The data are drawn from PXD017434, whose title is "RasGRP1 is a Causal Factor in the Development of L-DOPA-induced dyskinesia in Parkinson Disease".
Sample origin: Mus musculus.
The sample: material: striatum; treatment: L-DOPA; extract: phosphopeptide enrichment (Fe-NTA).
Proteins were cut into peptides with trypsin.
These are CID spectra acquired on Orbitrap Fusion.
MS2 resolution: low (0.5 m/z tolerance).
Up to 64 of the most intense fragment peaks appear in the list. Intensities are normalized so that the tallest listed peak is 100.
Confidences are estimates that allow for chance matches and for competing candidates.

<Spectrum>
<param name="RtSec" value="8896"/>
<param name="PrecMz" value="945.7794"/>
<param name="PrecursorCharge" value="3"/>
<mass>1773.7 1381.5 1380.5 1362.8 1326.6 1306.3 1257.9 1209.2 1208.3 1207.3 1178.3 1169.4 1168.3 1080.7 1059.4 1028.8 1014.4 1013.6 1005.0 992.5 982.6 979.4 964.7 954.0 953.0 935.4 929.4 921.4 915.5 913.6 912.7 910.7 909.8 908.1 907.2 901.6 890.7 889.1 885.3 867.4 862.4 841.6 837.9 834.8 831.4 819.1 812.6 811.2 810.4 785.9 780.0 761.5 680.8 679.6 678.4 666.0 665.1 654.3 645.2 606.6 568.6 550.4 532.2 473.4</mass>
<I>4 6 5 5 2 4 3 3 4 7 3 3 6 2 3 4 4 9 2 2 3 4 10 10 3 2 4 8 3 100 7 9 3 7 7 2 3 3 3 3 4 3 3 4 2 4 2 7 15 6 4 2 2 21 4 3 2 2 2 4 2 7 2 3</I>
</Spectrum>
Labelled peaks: 1380.5 y11, 1013.6 y16^2, 810.4 b5, 837.9 y14-H3PO4^2, 679.6 b10-H3PO4^2, 979.4 b15-H3PO4^2, 964.7 y16-H3PO4^2 or y15^2, 913.6 precursor-H3PO4^3, 811.2 b5 M+1
Peptide: [TMT6plex]-PQILEPRPQS[Phospho]PDLC[Carbamidomethyl]DDDVEFR, probability 99%
Precursor mass error: +0.5 ppm
Intensity explained: 45%
Bonds covered: 2 of 20
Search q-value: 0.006
Protein: Septin-4 (Septin4, P28661)
Protein's organism: Mus musculus
Observed mass: 2834.316 Da
Order taken from the database: P1-E5, P6-S10, P11-R21